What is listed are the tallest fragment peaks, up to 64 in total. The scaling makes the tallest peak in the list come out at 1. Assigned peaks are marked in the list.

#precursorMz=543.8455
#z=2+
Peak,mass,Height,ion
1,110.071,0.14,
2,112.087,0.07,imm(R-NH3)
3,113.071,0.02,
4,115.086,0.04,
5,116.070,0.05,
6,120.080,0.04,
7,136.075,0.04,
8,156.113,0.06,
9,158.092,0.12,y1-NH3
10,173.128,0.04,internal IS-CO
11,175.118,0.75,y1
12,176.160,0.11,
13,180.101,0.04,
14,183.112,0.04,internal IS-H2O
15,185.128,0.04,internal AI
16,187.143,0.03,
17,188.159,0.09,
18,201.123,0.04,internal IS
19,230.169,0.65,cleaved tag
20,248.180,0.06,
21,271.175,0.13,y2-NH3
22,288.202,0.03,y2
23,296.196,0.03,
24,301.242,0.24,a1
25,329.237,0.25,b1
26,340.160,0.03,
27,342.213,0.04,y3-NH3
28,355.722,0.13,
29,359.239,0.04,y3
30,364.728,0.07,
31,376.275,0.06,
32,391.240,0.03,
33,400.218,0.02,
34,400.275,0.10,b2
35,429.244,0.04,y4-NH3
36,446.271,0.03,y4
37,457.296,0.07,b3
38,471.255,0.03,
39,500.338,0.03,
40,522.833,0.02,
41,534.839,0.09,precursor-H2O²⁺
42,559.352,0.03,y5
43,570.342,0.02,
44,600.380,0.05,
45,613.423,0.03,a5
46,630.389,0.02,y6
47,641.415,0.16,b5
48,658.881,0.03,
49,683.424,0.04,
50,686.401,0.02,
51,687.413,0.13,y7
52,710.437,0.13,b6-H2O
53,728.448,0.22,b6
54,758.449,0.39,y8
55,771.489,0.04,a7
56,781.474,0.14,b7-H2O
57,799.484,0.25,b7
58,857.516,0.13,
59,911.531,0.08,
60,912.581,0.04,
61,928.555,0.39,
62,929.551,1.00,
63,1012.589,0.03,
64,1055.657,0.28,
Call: (+229.16)-VAGAISAIR
Chance of being right: 99%
Modifications: a TMT 6/10/11-plex tag on the N-terminus
Theoretical neutral mass: 1085.6760 Da
Share of listed intensity explained: 57%
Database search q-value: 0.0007
Protein's organism: Nematostella vectensis

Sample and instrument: The analysed material came from Nematostella vectensis. Conditions of this sample: material: decellularized mesoglea (extracellular matrix). Proteolysis: trypsin. MS/MS acquired on Q Exactive.